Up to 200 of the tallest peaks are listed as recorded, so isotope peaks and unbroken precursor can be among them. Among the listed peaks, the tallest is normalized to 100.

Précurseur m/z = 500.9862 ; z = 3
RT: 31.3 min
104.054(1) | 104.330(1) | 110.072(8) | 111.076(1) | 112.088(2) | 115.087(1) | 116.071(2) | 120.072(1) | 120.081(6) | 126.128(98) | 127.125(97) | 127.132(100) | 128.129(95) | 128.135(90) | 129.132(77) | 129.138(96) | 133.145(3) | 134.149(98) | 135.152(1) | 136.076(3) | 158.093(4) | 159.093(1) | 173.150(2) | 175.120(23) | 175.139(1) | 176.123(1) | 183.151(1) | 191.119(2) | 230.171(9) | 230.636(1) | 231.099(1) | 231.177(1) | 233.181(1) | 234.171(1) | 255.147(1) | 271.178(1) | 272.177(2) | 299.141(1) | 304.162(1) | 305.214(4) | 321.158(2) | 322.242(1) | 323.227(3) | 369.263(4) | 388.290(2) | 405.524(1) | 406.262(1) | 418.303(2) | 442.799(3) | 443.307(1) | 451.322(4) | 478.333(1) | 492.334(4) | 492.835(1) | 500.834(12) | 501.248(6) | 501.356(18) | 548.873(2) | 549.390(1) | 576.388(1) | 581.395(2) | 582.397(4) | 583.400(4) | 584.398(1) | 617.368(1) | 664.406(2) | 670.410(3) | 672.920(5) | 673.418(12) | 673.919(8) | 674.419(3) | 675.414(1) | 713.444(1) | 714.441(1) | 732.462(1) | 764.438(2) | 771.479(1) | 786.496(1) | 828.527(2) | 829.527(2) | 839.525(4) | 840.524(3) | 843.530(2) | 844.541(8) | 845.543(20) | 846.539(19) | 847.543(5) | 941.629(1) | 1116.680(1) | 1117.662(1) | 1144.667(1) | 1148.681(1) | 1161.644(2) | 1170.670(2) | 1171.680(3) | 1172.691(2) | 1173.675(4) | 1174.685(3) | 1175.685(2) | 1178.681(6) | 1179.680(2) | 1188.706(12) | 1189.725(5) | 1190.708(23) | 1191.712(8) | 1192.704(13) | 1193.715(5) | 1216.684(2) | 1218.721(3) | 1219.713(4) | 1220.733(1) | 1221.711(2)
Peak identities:
mz,ion
112.088,imm R-NH3
120.081,imm F
126.128,reporter ion
127.125,reporter ion
127.132,reporter ion
128.129,reporter ion
128.135,reporter ion
129.132,reporter ion
129.138,reporter ion
133.145,reporter ion
134.149,reporter ion
135.152,reporter ion
158.093,y1-NH3
175.120,y1
176.123,y1 isotope
304.162,y2
305.214,intact tag
369.263,b1^2+
442.799,b2^2+
492.334,b3^2+
492.835,b3^2+ isotope
548.873,b4^2+
617.368,y5
764.438,y6
Putative peptide: [TMTpro]-K[TMTpro]FVLTER (95%)
PTMs: a TMTpro tag on the N-terminus and a TMTpro tag on K1 | Chemical formula: C57[13C]14H119N13[15N]4O17 | Calculated monoisotopic mass: 1499.9321 Da | Bond coverage: 6 of 6 | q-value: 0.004 | Source protein: ArfGAP with dual PH domains 1 (Adap1, E9PY16) | Protein's organism: Mus musculus | Precursor neutral mass: 1499.937 Da

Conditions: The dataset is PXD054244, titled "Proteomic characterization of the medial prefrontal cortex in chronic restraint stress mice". Source organism: Mus musculus. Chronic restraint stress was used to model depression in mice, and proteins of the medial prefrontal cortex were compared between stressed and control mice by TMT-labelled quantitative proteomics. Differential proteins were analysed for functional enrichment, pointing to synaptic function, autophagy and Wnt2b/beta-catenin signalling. Experimental condition: material: medial prefrontal cortex. Proteins were proteolysed with trypsin. Data were collected on Orbitrap Fusion Lumos.